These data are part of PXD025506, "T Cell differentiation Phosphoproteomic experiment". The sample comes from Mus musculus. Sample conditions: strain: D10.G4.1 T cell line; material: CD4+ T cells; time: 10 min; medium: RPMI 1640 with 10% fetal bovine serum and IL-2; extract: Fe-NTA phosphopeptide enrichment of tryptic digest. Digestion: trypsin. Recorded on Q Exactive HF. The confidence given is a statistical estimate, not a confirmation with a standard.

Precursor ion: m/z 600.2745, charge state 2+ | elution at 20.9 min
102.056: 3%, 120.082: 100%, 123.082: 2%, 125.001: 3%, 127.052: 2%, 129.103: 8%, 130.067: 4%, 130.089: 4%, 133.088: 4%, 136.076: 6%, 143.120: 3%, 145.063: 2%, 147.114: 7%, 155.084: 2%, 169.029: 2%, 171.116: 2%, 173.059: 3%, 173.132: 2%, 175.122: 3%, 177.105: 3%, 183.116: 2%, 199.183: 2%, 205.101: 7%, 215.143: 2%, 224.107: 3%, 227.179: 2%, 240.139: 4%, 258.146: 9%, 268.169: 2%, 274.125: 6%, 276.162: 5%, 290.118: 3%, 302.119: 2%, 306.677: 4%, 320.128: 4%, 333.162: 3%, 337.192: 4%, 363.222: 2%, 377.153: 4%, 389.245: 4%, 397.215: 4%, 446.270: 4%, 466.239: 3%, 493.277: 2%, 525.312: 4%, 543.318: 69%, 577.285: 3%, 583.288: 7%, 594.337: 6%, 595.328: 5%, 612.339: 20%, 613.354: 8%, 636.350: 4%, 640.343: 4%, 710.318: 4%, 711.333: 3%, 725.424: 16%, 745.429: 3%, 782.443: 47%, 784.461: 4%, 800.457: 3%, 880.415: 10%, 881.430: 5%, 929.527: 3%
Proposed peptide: DGFGLS(+79.97)PGIEK
Confidence: firm
PTMs: phosphorylation on S6 | Mass error: +6.1 ppm | Cleavages seen: 9 of 10 | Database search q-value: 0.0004 | Taxon: Mus musculus | Precursor neutral mass: 1198.534 Da
Peak labels: imm(F) 120.082, y5 543.318, y8-H3PO4 782.443, y6-H3PO4 612.339, y7-H3PO4 725.424, y8 880.415, y2-H2O 258.146, y1-H2O 129.103, y1 147.114, int GF 205.101, y2 276.162, b3 320.128, y5-H2O 525.312, y4 446.270, y6-H3PO4(2+) 306.677, int PGIE 397.215, y3 389.245, y1-NH3 130.089, y6 710.318, b4 377.153, int GL-CO 143.120, int GF-CO 177.105, y9-H3PO4 929.527, imm(E) 102.056, b2 173.059, int PG 155.084, y7-H3PO4(2+) 363.222, a2 145.063, b3-H2O 302.119, int GL 171.116, int PGI 268.169